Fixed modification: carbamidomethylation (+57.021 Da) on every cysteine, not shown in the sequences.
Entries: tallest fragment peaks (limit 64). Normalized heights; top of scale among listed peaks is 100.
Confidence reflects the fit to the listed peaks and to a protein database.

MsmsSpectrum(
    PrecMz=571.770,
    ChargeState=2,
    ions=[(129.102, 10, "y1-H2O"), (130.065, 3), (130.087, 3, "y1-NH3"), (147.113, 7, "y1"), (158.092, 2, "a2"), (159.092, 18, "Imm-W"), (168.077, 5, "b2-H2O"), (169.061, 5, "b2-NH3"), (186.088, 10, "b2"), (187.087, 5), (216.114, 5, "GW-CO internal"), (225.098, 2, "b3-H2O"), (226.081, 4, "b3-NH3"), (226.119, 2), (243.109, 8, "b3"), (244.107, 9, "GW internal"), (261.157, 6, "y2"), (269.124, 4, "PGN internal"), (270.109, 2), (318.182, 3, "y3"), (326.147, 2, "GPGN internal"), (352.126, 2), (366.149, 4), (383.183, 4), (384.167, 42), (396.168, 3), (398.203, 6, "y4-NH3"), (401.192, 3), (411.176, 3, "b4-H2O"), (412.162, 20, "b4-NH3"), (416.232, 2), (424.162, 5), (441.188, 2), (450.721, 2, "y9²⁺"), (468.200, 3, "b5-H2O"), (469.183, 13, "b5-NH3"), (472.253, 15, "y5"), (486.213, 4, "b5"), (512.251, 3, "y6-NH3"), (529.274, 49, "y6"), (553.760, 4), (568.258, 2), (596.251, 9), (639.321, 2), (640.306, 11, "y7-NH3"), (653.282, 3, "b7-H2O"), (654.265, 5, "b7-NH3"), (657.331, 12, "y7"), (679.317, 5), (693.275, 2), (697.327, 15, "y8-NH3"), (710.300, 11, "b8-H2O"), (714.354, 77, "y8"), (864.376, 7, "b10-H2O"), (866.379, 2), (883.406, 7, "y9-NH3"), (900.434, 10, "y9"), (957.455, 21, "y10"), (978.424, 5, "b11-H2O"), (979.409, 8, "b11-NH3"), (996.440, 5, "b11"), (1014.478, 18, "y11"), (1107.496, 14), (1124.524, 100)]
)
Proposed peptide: QGGWGQGGPGNK [99%]
Chemical formula: C48H71N17O16 | Calculated mass: 1141.5265 Da | Matched intensity: 66% | Bonds covered: 10 of 11 | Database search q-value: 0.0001

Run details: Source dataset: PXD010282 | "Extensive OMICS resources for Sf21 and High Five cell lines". Species in the dataset: Spodoptera frugiperda and Trichoplusia ni. Sample conditions: strain: High Five; material: cells; extract: tryptic peptides, high pH reversed-phase prefractionated; method: MaxQuant Andromeda peak list, HCD FTMS. Protein digestion was performed with trypsin. Processing: isotope clusters collapsed and converted to charge 1; other peaks left as measured.